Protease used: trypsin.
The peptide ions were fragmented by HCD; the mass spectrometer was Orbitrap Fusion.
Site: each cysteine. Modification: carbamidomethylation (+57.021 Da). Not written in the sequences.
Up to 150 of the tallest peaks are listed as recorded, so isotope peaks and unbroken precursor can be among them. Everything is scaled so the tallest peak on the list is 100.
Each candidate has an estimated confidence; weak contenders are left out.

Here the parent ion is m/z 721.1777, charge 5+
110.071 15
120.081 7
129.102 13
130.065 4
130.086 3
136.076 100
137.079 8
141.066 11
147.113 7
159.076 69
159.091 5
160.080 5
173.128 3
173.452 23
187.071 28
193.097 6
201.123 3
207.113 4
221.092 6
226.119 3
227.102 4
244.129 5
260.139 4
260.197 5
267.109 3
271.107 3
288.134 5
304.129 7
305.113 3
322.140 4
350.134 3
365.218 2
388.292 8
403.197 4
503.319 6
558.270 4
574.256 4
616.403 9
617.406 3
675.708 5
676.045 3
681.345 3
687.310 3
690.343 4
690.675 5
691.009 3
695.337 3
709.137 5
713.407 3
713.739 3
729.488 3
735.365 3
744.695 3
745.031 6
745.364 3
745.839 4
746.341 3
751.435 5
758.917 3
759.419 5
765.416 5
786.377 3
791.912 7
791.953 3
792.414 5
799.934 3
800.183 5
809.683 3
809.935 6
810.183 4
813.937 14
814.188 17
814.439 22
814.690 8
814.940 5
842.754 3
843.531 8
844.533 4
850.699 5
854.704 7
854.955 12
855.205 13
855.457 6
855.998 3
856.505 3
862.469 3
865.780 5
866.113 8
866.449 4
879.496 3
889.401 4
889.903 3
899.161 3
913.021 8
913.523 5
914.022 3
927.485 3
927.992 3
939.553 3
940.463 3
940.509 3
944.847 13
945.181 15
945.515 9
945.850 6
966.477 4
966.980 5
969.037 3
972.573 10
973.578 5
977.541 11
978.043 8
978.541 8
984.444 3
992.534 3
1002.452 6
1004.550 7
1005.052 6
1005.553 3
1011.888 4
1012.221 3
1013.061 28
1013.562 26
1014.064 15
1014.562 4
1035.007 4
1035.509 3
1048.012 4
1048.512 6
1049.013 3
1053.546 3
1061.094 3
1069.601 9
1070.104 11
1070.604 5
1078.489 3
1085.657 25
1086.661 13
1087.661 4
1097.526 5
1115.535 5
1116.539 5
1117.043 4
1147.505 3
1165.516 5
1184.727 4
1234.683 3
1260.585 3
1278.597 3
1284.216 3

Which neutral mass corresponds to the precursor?
The calculation (m/z − 1.00728) × 5 returns 3600.852 Da.

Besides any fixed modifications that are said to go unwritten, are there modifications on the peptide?
No, none to report.

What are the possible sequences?
DAYGYTVHEVESLIAENKFNHVLENLIDKLK
Posterior probability: 0.99

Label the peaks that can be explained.
147.113	y1
260.197	y2
388.292	y3
503.319	y4
616.403	y5
729.488	y6
843.531	y7
972.573	y8
1085.657	y9
1184.727	y10
791.953	y13++
855.998	y14++
913.021	y15++
977.541	y16++
1013.061	y17++
675.708	y17+++
1069.601	y18++
713.407	y18+++
899.161	y23+++
944.847	y24+++
187.071	b2
350.134	b3
129.102	y1-H2O
130.086	y1-NH3
969.037	y16-NH3++
1004.550	y17-NH3++
1061.094	y18-NH3++
159.076	a2
322.140	a3
173.128	internal TV-CO
193.097	internal YG-CO
201.123	internal TV
221.092	internal YG
244.129	internal DK
267.109	internal HE
110.071	immonium H
120.081	immonium F
136.076	immonium Y
137.079	immonium Y iso1
160.080	a2 iso1
617.406	y5 iso1
676.045	y17+++ iso1
713.739	y18+++ iso1
844.533	y7 iso1
856.505	y14++ iso1
913.523	y15++ iso1
914.022	y15++ iso2
945.181	y24+++ iso1
945.515	y24+++ iso2
945.850	y24+++ iso3
973.578	y8 iso1
978.043	y16++ iso1
978.541	y16++ iso2
1005.052	y17-NH3++ iso1
1005.553	y17-NH3++ iso2
1013.562	y17++ iso1
1014.064	y17++ iso2
1014.562	y17++ iso3
1070.104	y18++ iso1
1070.604	y18++ iso2
1086.661	y9 iso1
1087.661	y9 iso2